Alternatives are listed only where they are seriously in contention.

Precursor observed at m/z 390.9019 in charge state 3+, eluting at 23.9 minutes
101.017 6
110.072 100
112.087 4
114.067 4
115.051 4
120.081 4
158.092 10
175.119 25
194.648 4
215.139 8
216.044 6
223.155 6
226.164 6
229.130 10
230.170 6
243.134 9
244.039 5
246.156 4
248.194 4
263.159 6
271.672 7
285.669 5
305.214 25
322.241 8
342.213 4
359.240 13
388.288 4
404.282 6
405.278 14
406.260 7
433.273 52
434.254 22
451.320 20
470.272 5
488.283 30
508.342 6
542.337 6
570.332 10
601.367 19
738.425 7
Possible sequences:
1. [TMTpro]-QHIELAR	0.50
2. [TMTpro]-QHLELAR	0.50
Leucine and isoleucine cannot be told apart here.
Peak identities (first sequence): imm H at 110.072 | b1 at 433.273 | y4 at 488.283 | y1 at 175.119 | intact tag at 305.214 | y5 at 601.367 | a1 at 405.278 | y3 at 359.240 | b2 at 570.332 | y2-NH3 at 229.130 | y1-NH3 at 158.092 | internal IE at 243.134 | internal IE-CO at 215.139 | y6 at 738.425 | a2 at 542.337 | b2^2 at 285.669 | y4-H2O at 470.272 | b3^2 at 342.213 | y2 at 246.156 | imm R-NH3 at 112.087

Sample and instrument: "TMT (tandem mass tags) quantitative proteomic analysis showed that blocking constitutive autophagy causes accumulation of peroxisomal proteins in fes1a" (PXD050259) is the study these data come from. Organism of origin: Arabidopsis thaliana. Sample details: material: seedlings; medium: MS solid medium. Digest: trypsin. Fragmentation was carried out by HCD, with Q Exactive HF as the instrument.